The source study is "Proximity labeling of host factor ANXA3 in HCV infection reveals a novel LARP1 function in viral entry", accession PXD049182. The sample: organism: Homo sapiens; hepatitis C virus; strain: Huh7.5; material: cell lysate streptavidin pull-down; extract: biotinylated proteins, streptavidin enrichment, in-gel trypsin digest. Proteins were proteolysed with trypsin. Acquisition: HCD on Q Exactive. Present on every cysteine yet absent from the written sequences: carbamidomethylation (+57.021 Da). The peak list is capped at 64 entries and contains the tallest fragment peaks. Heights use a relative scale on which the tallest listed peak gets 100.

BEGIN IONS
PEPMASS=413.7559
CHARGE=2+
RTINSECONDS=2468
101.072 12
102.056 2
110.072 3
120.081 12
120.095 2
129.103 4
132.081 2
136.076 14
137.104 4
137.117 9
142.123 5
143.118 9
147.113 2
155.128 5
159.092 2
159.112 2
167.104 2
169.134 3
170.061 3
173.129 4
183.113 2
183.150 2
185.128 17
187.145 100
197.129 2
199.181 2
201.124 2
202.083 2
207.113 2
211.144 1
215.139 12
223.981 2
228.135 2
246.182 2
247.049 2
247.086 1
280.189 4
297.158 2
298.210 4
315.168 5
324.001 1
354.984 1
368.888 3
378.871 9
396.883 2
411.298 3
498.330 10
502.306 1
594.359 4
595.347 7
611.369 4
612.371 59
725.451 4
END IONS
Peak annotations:
185.128,y1+ +R(+10)
298.210,y2+ +L
411.298,y3+ +L
498.330,y4+ +S
612.371,y5+ +N
725.451,y6+ +L
215.139,b2+ +TL
594.359,y5-H2O+
595.347,y5-NH3+
197.129,b2-H2O+
187.145,a2+
173.129,internal-SL-CO
183.113,internal-SL-H2O
201.124,internal-SL
202.083,internal-NS
228.135,internal-LN
297.158,internal-LNS-H2O
315.168,internal-LNS
ID: TLNSLLR(+10) - high
Modifications: a heavy SILAC label on R7 | Formula: C29[13C]6H65N7[15N]4O11 | Error: +3.0 ppm | Intensity explained: 64% | Bonds covered: 6 of 6 | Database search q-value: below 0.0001 | Protein match: Protein bicaudal D homolog 2 (BICD2, Q8TD16) | Position in protein: 777-783